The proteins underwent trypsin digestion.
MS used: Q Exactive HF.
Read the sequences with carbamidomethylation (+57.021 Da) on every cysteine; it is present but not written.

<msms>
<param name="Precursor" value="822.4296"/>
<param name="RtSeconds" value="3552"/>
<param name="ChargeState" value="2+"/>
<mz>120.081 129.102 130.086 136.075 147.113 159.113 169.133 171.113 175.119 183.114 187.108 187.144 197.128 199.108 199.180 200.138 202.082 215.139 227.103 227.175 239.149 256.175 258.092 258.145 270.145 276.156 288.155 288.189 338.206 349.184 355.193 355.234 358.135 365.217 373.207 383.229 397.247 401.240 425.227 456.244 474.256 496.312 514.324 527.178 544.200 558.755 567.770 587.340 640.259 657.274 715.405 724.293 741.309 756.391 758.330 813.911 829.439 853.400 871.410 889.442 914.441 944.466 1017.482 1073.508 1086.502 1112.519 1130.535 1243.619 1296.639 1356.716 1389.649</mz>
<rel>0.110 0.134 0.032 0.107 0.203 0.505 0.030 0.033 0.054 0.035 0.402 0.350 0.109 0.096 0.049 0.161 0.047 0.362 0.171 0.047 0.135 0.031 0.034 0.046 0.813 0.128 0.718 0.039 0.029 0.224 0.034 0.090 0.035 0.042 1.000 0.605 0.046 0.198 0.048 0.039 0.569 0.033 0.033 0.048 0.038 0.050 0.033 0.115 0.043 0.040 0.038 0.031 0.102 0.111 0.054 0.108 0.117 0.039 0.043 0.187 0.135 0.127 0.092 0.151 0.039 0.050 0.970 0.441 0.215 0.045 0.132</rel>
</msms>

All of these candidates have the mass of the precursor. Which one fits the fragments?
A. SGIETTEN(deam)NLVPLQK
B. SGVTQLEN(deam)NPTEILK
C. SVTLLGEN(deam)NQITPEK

C, that is, SVTLLGEN(deam)NQITPEK. Counting the matched b and y ions gives 2 for A, 1 for B and 15 for C.

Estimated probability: 95%
Next best: SVTLLGENN(deam)QITPEK	5%
Marked peaks (first sequence): 373.21 y3, 1130.54 y10, 270.15 b3-H2O, 288.16 b3, 383.23 b4-H2O, 474.26 y4, 159.11 a2, 1243.62 y11, 187.11 b2, 215.14 int(TL), 187.14 int(TL-CO), 147.11 y1, 401.24 b4, 227.10 int(PE), 1073.51 y9, 129.10 y1-H2O, 276.16 y2, 944.47 y8, 829.44 y7, 587.34 y5, 197.13 int(TL-H2O), 813.91 precursor-NH3++, 199.11 int(TP), 1112.52 y10-H2O, 199.18 int(LL-CO), 227.18 int(LL), 258.15 y2-H2O, 456.24 y4-H2O, 715.41 y6, 358.14 int(N(deam)NQ), 496.31 b5-H2O, 514.32 b5, 171.11 int(LG), 130.09 y1-NH3